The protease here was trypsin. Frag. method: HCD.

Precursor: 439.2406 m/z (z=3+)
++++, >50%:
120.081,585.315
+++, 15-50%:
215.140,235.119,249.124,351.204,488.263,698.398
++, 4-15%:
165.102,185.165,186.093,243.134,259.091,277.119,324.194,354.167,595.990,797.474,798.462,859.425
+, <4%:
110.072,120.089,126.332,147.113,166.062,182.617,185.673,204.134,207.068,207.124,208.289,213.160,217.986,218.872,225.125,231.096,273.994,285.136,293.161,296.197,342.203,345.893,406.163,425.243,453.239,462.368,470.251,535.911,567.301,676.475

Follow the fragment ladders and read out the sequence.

With m/z 439.2406 and charge 3+, the precursor has a neutral mass of 1314.700 Da.

Reading from the C-terminal end, the y series starts at water plus a proton (19.018):
y1 147.113: +128.095 = K
y2 204.134: +57.021 = G
y3 351.204: +147.070 = F
y4 488.263: +137.059 = H
y5 585.315: +97.052 = P
y6 698.398: +113.083 = L/I
y7 797.474: +99.076 = V
From the last y ion up to MH+: 518.23 = a gap that this step does not resolve

b series from the N-terminal end, starting value H+ (1.007):
b2 277.119: +276.112 = a gap that may be E + F (this step gives no order)
b3 406.163: +129.044 = E

From b 406.163, y 797.474 and the neutral mass: 113.08 = L/I

What the steps support is [276.112]ELVLPHFGK; they leave the rest open. Mass does not tell L from I, so L stands for either.

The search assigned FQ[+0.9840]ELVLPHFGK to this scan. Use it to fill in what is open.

FQ[+0.9840] accounts for the 276.112 gap (calc. 276.111).
The peptide's calculated mass is 1314.697 Da.

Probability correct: 99%
Assignments: 110.072 = imm(H); 120.081 = imm(F); 147.113 = y1; 185.165 = int. LV-CO; 204.134 = y2; 207.124 = int. PH-CO; 213.160 = int. LV; 215.140 = int. EL-CO; 225.125 = int. EL-H2O; 231.096 = int. Q[+0.9840]E-CO; 235.119 = int. PH; 243.134 = int. EL; 249.124 = a2; 259.091 = int. Q[+0.9840]E; 277.119 = b2; 285.136 = int. HF; 293.161 = y5 2+; 324.194 = int. ELV-H2O; 342.203 = int. ELV; 351.204 = y3; 406.163 = b3; 470.251 = y4-H2O; 488.263 = y4; 585.315 = y5; 698.398 = y6; 797.474 = y7